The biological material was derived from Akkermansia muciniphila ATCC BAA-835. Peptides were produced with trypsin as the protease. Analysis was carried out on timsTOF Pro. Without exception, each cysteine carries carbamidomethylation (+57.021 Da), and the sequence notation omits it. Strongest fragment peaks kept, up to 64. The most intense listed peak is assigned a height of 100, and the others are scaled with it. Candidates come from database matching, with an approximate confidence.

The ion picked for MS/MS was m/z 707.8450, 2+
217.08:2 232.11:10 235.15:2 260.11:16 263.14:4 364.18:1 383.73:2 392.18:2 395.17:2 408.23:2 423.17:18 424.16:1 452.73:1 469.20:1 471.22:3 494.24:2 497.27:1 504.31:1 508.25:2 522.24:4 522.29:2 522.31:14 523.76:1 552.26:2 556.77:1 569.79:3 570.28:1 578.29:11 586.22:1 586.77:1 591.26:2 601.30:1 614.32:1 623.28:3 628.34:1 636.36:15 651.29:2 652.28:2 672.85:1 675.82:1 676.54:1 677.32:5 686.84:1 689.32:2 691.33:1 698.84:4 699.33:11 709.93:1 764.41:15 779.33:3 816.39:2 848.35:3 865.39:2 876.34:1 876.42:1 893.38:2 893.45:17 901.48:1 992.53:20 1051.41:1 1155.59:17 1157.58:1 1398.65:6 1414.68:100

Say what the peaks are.
232.11: a2; 235.15: int VY-CO; 260.11: b2; 263.14: int VY; 392.18: int YVE; 395.17: a3; 408.23: y3-NH3; 423.17: b3; 469.20: int EQNP; 471.22: int VEQN; 494.24: a4; 504.31: y4-H2O; 522.24: b4; 522.31: y4; 569.79: y9-NH3++; 578.29: y9++; 623.28: a5; 636.36: y5; 651.29: b5; 698.84: parent-H2O++; 699.33: parent-NH3++; 764.41: y6; 779.33: b6; 876.34: b7-NH3; 876.42: y7-NH3; 893.38: b7; 893.45: y7; 992.53: y8; 1155.59: y9; 1414.68: parent

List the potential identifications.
{"CVYVEQNPHLR": "99%"}